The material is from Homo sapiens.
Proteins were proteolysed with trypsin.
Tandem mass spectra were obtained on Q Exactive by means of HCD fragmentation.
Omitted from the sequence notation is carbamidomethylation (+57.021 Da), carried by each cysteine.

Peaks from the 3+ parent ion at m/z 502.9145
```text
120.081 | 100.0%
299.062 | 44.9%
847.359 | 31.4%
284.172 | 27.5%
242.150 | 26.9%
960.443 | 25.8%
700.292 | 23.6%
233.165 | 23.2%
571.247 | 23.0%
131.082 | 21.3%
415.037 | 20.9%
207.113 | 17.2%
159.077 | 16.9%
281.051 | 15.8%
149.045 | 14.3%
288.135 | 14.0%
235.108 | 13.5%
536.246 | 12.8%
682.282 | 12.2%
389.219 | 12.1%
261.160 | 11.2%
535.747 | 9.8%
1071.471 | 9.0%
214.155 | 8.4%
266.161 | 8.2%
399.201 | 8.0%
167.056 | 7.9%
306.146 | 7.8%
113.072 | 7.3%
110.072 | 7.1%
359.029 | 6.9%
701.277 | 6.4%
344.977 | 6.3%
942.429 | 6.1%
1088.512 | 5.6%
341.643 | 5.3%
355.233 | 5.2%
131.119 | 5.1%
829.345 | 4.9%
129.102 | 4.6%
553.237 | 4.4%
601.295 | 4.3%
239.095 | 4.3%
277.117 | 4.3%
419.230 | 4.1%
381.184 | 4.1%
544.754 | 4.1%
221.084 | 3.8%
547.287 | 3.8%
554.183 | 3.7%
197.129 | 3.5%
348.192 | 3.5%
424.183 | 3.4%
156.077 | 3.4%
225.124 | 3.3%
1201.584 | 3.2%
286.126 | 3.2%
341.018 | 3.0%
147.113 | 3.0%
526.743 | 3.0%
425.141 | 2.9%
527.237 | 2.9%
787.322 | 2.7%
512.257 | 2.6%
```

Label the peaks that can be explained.
110.072 = imm. H, 120.081 = imm. F, 129.102 = y1-H2O+, 131.082 = a2+, 147.113 = y1+, 159.077 = b2+, 207.113 = internal SF-CO, 214.155 = internal LQ-CO, 233.165 = internal FL-CO, 235.108 = internal SF, 242.150 = internal LQ, 261.160 = internal FL, 266.161 = y2-H2O+, 277.117 = internal FE, 284.172 = y2+, 286.126 = y5++, 288.135 = b3-H2O+, 306.146 = b3+, 341.643 = y6-H2O++, 348.192 = internal SFL, 355.233 = internal LQL, 381.184 = y3-H2O+, 389.219 = internal FLQ, 399.201 = y3+, 419.230 = b4+, 424.183 = y7++, 425.141 = internal GDDH, 535.747 = y9-H2O++, 536.246 = y9-NH3++, 544.754 = y9++, 547.287 = b5+, 553.237 = y5-H2O+, 571.247 = y5+, 601.295 = y10++, 682.282 = y6-H2O+, 700.292 = y6+, 829.345 = y7-H2O+, 847.359 = y7+, 942.429 = y8-H2O+, 960.443 = y8+, 1071.471 = y9-NH3+, 1088.512 = y9+, 1201.584 = y10+

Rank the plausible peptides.
ASFLQLFEGDDHK, high, 99%

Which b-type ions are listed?
b2, b3, b4 and b5.

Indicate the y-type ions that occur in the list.
y1, y2, y3, y5, y6, y7, y8, y9 and y10.

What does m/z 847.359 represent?
m/z 847.359 is identified as y7+, representing the last 7 residues (FEGDDHK), charge 1+.